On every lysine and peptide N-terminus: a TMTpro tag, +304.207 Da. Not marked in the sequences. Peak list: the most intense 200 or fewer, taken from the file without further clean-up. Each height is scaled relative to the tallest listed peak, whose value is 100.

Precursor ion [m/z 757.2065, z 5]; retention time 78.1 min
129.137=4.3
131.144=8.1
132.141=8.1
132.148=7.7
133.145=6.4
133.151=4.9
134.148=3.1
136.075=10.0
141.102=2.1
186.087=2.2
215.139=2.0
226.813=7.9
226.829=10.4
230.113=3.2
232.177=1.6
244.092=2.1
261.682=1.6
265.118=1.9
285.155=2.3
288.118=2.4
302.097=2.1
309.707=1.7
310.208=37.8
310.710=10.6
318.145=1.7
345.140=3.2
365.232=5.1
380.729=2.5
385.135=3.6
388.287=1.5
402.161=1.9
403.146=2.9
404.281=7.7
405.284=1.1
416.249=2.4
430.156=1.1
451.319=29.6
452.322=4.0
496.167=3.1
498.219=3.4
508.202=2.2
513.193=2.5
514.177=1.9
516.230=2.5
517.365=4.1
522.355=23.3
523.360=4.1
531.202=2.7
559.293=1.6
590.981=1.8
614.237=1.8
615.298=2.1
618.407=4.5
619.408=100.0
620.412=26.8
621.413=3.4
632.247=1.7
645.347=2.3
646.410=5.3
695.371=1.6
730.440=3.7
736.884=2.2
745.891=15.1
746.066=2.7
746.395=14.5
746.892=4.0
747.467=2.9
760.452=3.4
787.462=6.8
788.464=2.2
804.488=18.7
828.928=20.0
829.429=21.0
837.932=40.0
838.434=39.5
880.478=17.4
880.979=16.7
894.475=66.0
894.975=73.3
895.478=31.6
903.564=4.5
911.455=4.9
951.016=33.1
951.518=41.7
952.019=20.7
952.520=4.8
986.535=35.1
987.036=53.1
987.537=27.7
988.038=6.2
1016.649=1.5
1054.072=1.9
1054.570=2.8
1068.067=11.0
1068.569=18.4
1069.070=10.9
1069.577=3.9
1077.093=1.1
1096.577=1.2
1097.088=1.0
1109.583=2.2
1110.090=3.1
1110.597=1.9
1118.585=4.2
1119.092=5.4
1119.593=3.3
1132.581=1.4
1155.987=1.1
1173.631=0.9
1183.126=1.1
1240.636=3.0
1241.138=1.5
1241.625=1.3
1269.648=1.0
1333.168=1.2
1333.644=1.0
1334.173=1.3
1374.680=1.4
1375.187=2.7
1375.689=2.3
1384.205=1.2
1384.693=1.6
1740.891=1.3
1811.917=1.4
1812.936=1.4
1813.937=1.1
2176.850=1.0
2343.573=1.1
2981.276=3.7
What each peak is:
y1 +K	451.319
y2 +A	522.355
y2^2	261.682
y3 +P	619.408
y3^2	310.208
y4 +Q	747.467
y5 +G	804.488
y6 +V	903.564
y7 +L	1016.649
y17^2	1054.570
b1 +V	404.281
b2 +L	517.365
b3 +E	646.410
b4 +N	760.452
b8	1132.581
b10^2 +RT	695.371
b11^2 +T	745.891
b13^2 +PS	837.932
b14^2 +I	894.475
b15^2 +I	951.016
b16^2 +A	986.535
b17^2 +Y	1068.067
b18^2 +T	1118.585
b22^2	1333.168
y4-17	730.440
y5-17	787.462
b11-18^2	736.884
b13-18^2	828.928
b18-18^2	1109.583
b23-18^2	1374.680
b23-17^2	1375.187
a3	618.407
int. NA	186.087
int. TL	215.139
int. TQ	230.113
int. EN	244.092
int. YT	265.118
int. VGQ	285.155
int. GET	288.118
int. EGD	302.097
int. TQD	345.140
int. TQDG	402.161
int. DGET	403.146
int. QDGE	430.156
int. YTQD	508.202
imm(Y)	136.075
tag reporter	129.137
tag reporter	131.144
tag reporter	132.141
tag reporter	132.148
tag reporter	133.145
tag reporter	133.151
tag reporter	134.148
y3^2 isotope	310.710
b1 isotope	405.284
y1 isotope	452.322
y2 isotope	523.360
y3 isotope	620.412
y3 2nd isotope	621.413
b11^2 isotope	746.395
b11^2 2nd isotope	746.892
y5-17 isotope	788.464
b13-18^2 isotope	829.429
b13^2 isotope	838.434
b14^2 isotope	894.975
b14^2 2nd isotope	895.478
b15^2 isotope	951.518
b15^2 2nd isotope	952.019
b15^2 3rd isotope	952.520
b16^2 isotope	987.036
b16^2 2nd isotope	987.537
b16^2 3rd isotope	988.038
b17^2 isotope	1068.569
b17^2 2nd isotope	1069.070
b17^2 3rd isotope	1069.577
b18-18^2 isotope	1110.090
b18-18^2 2nd isotope	1110.597
b18^2 isotope	1119.092
b18^2 2nd isotope	1119.593
b23-17^2 isotope	1375.689
Candidates:
#1 VLENAEGDRTTPSIIAYTQDGETLVGQPAK [confident]
Chemical formula: C152[13C]14H271N39[15N]4O56
Theoretical neutral mass: 3781.0031 Da
Intensity explained: 88%
Backbone bonds with an ion: 21 of 29
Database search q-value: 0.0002
Order not shown by the fragments: A5-D8, R9-T10, P12-S13, Q19-E22

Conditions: The protease here was trypsin. Measurements were performed with Orbitrap Fusion Lumos as the instrument.